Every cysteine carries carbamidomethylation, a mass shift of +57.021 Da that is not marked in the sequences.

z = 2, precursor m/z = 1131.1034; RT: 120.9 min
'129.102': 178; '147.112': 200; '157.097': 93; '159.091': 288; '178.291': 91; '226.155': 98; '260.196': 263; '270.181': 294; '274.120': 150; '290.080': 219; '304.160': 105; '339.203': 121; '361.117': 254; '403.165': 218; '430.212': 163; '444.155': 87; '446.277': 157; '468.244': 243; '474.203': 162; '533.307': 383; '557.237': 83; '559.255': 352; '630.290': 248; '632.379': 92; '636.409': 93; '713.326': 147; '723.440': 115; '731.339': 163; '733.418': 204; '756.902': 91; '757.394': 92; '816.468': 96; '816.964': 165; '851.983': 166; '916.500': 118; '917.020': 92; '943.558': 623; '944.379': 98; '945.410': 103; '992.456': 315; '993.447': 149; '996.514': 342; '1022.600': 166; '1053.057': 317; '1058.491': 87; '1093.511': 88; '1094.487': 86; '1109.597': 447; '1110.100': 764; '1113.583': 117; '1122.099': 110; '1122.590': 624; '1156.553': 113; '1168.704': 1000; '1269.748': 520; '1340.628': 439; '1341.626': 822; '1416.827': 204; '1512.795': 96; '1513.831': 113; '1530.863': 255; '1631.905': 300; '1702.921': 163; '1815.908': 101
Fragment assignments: 147.112 [y1 +K] | 260.196 [y2 +L] | 446.277 [y3 +W] | 533.307 [y4 +S] | 632.379 [y5 +V] | 733.418 [y6 +T] | 943.558 [y8 +PI] | 1168.704 [y10 +PK] | 1269.748 [y11 +T] | 1416.827 [y12 +F] | 1530.863 [y13 +N] | 1631.905 [y14 +T] | 816.468 [y14^2] | 1702.921 [y15 +A] | 851.983 [y15^2] | 916.500 [y16^2 +E] | 996.514 [y17^2 +C] | 1053.057 [y18^2 +I] | 157.097 [b1 +(+43.01)-L] | 270.181 [b2 +I] | 430.212 [b3 +C] | 559.255 [b4 +E] | 630.290 [b5 +A] | 731.339 [b6 +T] | 992.456 [b8 +NF] | 1093.511 [b9 +T] | 1815.908 [b16] | 1513.831 [y13-NH3] | 713.326 [b6-H2O] | 129.102 [a1] | 1122.099 [p-H2O^2] | 1122.590 [p-NH3^2] | 226.155 [int. PK] | 274.120 [int. IC] | 290.080 [int. CE] | 361.117 [int. CEA] | 403.165 [int. ICE] | 474.203 [int. ICEA] | 636.409 [int. PKPITV] | 159.091 [imm(W)] | 816.964 [y14^2 13C]
Interpretation: (+43.01)-LICEATNFTPKPITVSWLK
Certainty: 85%
PTMs: carbamylation on the N-terminus
Theoretical neutral mass: 2260.1926 Da
Error: -0.1 ppm
Backbone bonds with an ion: 16 of 18
Measured neutral mass: 2260.192 Da
Residues the ladder does not order: P10-K11, P12-I13

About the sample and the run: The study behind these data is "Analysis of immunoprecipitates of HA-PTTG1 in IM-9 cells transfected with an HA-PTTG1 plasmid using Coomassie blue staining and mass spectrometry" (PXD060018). The specimen is from Homo sapiens. Sample details: strain: IM-9; material: cells; genotype: overexpression of HA-PTTG1; treatment: anti-HA immunoprecipitation (bait HA-PTTG1); extract: anti-HA agarose immunoprecipitate, SDS-PAGE gel bands. Digested with trypsin. Spectra were recorded on LTQ Orbitrap using HCD fragmentation.